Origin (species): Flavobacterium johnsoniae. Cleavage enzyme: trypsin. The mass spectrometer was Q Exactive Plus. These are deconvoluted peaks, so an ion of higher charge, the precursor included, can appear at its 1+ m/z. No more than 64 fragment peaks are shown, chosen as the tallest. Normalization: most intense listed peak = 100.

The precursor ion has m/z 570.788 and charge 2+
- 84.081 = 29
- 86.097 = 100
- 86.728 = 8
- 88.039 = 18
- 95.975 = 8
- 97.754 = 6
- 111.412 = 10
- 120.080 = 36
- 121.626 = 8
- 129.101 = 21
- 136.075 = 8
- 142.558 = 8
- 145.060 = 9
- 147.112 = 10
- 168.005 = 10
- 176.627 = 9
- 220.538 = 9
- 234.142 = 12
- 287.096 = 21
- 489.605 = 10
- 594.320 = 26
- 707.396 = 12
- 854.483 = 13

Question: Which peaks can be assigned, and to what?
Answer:
147.112 → y1+ +K
234.142 → y2+ +S
594.320 → y5+ +FNV
707.396 → y6+ +I
287.096 → b3+ +DGN
129.101 → y1-H2O+
88.039 → a1+
145.060 → a2+
84.081 → immonium K-NH3
86.097 → immonium L/I
120.080 → immonium F

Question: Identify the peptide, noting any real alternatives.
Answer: DGNFIFNVSK, firm